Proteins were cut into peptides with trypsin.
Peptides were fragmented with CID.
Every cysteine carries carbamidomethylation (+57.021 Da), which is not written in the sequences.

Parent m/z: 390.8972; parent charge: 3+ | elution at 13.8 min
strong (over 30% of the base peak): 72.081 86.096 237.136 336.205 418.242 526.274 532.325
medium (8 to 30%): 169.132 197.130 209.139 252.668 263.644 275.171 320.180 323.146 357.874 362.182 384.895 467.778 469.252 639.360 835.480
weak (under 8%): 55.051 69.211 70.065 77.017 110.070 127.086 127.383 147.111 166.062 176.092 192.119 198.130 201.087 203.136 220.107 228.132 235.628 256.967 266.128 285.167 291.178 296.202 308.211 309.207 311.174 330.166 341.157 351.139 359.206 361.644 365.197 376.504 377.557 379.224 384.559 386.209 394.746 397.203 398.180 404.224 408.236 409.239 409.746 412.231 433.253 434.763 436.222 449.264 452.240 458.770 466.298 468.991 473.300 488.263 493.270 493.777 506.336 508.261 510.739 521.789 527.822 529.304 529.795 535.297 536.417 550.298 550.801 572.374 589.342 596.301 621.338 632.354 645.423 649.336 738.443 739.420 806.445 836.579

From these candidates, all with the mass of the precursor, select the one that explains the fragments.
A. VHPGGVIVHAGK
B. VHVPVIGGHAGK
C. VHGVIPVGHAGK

Result: B, VHVPVIGGHAGK.

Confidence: 99%
Peak identities:
  86.096 imm(L/I)
  526.274 y6
  237.136 b2
  72.081 imm(V)
  532.325 b5
  336.205 b3
  418.242 y9^2
  467.778 y10^2
  639.360 y7
  357.874 y11^3
  197.130 VP internal
  323.146 GGHA internal
  263.644 y6^2
  275.171 y3
  320.180 y7^2
  469.252 y5
  384.895 p-H2O^3
  169.132 VP-CO internal
  835.480 y9
  209.139 a2
  433.253 b4
  70.065 imm(P)
  365.197 IGGH internal
  412.231 y4
  147.111 y1
  110.070 imm(H)
  308.211 a3